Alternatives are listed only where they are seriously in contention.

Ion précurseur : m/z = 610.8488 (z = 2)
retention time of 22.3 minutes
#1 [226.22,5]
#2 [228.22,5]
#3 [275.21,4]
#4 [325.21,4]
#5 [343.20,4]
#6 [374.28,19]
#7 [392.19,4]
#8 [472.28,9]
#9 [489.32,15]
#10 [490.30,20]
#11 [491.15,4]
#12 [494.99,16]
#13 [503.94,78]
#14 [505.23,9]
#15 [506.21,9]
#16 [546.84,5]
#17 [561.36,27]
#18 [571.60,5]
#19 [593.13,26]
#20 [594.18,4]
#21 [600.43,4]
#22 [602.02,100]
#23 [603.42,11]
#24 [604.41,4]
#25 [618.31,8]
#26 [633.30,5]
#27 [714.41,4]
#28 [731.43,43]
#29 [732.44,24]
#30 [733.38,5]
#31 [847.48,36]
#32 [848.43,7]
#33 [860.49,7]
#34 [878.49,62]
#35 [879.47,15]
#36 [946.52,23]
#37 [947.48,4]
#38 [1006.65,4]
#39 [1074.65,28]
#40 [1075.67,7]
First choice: VDKFLEDVKK (99%)
PTMs: none
Chemical formula: C56H93N13O17
Error: +1.5 ppm
Share of listed intensity explained: 88%
Cleavages seen: 9 of 9
From protein: Alpha-1-antitrypsin (SERPINA1, P01009)
Termini: one end was not made by the enzyme
Residues the ladder does not order: none
Peak identities: y2 275.21; y3 374.28; y4 489.32; y5 618.31; y6 731.43; y7 878.49; y8 1006.65; y8++ 503.94; y9++ 561.36; b3 343.20; b4 490.30; b5 603.42; b6 732.44; b7 847.48; b8 946.52; b9 1074.65; y5-H2O 600.43; y7-H2O 860.49; y8-H2O++ 494.99; b3-H2O 325.21; b4-H2O or y4-NH3 472.28; precursor-H2O++ 602.02; b4 13C 491.15; b5 13C 604.41; b6 13C 733.38; b7 13C 848.43; y7 13C 879.47; b8 13C 947.48; b9 13C 1075.67

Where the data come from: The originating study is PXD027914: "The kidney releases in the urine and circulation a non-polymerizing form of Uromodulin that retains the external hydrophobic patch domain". The sample derives from Homo sapiens. Proteins were digested with chymotrypsin. MS/MS fragmentation: CID. Fragment m/z values are accurate only to about 0.5.